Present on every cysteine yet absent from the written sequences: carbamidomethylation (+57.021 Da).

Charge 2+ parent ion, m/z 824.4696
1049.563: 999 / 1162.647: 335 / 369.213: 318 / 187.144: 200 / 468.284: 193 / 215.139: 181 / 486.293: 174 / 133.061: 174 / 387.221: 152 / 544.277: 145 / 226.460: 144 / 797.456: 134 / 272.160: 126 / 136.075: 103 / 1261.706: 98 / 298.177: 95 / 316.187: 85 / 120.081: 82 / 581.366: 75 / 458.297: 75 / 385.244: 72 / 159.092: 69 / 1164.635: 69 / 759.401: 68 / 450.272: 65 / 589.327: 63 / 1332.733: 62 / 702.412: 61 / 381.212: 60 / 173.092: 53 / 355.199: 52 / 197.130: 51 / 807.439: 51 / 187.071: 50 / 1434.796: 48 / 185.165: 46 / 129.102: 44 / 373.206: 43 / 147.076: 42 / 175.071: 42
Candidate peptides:
  TLTAVLPSYLNALSGK | 90%
Formula: C75H126N18O23 | Precursor mass error: +0.2 ppm | Backbone bonds with an ion: 7 of 15 | Order taken from the database: T1-L2, P7-Y9, N11-K16
Assigned peaks: y6 = 589.327, y7 = 702.412, y10 = 1049.563, y11 = 1162.647, y12 = 1261.706, y13 = 1332.733, b2 = 215.139, b3 = 316.187, b4 = 387.221, b5 = 486.293, y1-H2O = 129.102, b2-H2O = 197.130, b3-H2O = 298.177, b4-H2O = 369.213, b5-H2O = 468.284, b6-H2O = 581.366, a2 = 187.144, a5 = 458.297, internal TA = 173.092, internal TAV = 272.160, internal LTAV = 385.244, Y immonium = 136.075

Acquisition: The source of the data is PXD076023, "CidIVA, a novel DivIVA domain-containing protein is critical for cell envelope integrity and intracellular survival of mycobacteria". The study examines the function of DivIVA-domain proteins of Mycobacterium smegmatis, here the interaction partners of Msm5083 in lipid biogenesis. Anti-FLAG immunoprecipitates from a strain expressing 3XFLAG-tagged Msm5083 and from a control strain carrying the empty 3XFLAG vector, both grown 12 h, were compared in four biological replicates each. Recorded for this sample: organism: Mycobacterium smegmatis; material: cell lysate immunoprecipitate; treatment: anti-FLAG pull-down; time: 12 h growth. Protease for the digest: trypsin. Measured on orbitrap (HCD).